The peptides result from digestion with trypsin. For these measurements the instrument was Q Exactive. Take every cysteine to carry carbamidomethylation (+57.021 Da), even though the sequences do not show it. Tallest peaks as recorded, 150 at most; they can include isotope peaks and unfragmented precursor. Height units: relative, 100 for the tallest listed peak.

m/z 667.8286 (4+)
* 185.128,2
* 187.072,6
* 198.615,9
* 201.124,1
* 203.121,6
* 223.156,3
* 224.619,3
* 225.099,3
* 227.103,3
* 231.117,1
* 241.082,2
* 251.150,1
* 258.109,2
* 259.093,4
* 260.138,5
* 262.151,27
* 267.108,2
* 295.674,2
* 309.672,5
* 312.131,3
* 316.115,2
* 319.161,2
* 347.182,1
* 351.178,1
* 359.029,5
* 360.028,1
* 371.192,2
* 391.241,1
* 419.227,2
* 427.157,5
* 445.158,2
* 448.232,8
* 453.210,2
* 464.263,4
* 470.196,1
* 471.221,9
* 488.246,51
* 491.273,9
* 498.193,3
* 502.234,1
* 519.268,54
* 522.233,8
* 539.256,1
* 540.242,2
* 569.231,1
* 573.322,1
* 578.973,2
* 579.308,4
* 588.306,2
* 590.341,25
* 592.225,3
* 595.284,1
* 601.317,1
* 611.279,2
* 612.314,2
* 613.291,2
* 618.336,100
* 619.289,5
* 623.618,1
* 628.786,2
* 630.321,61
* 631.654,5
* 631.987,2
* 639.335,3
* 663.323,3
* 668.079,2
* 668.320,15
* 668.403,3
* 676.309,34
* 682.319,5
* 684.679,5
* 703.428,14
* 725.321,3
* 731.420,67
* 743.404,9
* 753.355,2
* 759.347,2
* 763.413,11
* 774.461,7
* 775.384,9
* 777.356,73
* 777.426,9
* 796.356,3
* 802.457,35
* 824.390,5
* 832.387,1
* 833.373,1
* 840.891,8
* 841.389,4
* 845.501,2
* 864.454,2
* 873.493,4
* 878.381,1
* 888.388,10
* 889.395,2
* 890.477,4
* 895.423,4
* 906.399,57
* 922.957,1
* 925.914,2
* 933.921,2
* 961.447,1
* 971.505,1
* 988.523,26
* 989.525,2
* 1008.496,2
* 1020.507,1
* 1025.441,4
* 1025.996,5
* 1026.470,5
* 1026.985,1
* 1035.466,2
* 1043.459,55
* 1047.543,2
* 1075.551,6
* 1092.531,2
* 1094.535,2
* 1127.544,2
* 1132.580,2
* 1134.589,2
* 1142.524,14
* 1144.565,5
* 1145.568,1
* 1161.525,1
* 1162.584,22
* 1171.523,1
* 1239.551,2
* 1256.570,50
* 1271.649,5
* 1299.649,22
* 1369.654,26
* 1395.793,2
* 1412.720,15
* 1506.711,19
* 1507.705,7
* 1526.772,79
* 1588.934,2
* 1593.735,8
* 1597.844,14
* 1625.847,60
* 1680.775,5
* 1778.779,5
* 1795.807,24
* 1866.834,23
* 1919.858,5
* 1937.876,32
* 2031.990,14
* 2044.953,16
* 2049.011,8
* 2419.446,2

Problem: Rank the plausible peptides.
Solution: RYQAVIAADSSHINVHETGMPESR
Match probability: 0.99

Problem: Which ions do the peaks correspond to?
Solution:
262.15	y2
488.25	y4
619.29	y5
676.31	y6
777.36	y7
906.40	y8
1043.46	y9
522.23	y9++
1142.52	y10
1256.57	y11
628.79	y11++
1369.65	y12
1506.71	y13
1593.74	y14
1680.78	y15
840.89	y15++
1795.81	y16
1866.83	y17
933.92	y17++
1937.88	y18
448.23	b3
224.62	b3++
519.27	b4
260.14	b4++
618.34	b5
309.67	b5++
731.42	b6
802.46	b7
873.49	b8
988.52	b9
1075.55	b10
1162.58	b11
1299.65	b12
1412.72	b13
1526.77	b14
1625.85	b15
588.31	b16+++
471.22	y4-NH3
759.35	y7-H2O
888.39	y8-H2O
1025.44	y9-H2O
1239.55	y11-NH3
1778.78	y16-NH3
1919.86	y18-H2O
1144.57	b11-H2O
2031.99	b19-H2O
491.27	a4
590.34	a5
703.43	a6
774.46	a7
845.50	a8
1134.59	a11
1271.65	a12
1597.84	a15
663.32	prec-H2O++++
185.13	IA internal
223.16	HI-CO internal
225.10	SH internal
227.10	PE internal
251.15	HI internal
258.11	AAD internal
267.11	HE internal
312.13	SSH internal
351.18	NVH internal
371.19	IAAD internal
427.16	DSSH internal
464.26	HINV internal
841.39	y15++ isotope
889.40	y8-H2O isotope
989.53	b9 isotope
1145.57	b11-H2O isotope
1507.71	y13 isotope
Another precursor seems to contribute: GEEEFIPNGNTK (2+, m/z 667.81): b2 187.07, b3 316.12, y4 419.23, b4 445.16, b5 592.23, y6 630.32, y7 743.40, y8 890.48